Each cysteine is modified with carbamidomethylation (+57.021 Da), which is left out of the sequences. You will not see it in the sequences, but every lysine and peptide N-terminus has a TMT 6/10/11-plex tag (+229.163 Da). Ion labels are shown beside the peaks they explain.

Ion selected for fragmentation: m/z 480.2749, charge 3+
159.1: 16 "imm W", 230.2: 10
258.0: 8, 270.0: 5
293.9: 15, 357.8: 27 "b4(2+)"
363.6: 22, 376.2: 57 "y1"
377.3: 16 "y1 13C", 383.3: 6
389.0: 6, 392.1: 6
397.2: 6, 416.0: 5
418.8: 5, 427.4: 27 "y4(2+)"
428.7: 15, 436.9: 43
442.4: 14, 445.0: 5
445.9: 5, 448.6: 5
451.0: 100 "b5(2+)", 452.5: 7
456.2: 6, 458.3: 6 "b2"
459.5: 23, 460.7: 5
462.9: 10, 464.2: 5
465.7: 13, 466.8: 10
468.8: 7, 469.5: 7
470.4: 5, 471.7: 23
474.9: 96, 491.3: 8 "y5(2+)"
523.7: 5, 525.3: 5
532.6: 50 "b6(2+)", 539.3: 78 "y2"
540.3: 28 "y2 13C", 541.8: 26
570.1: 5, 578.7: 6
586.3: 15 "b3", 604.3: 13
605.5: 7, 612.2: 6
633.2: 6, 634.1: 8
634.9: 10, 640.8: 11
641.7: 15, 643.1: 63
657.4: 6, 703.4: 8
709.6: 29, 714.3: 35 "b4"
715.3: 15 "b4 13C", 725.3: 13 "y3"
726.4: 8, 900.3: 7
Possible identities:
* EVQQWYK - 0.99
PTMs: only the fixed ones
Elemental formula: C62[13C]8H105N13[15N]2O17
Precursor error: +0.5 ppm
Share of listed intensity explained: 43%
Cleavages seen: 5 of 6
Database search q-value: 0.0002
Order not shown by the fragments: E1-V2

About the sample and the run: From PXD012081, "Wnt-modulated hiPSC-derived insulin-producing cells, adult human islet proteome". The sample comes from Homo sapiens. Conditions of this sample: run type: fraction series; material: hiPSC-derived pancreatic endocrine cells and adult pancreatic islets (mixed in TMT pool); extract: basic pH reversed-phase peptide fraction. The digest was prepared with trypsin. Which instrument and fragmentation? Orbitrap Fusion and CID. Fragments were measured at unit resolution, so match them within 0.5 m/z.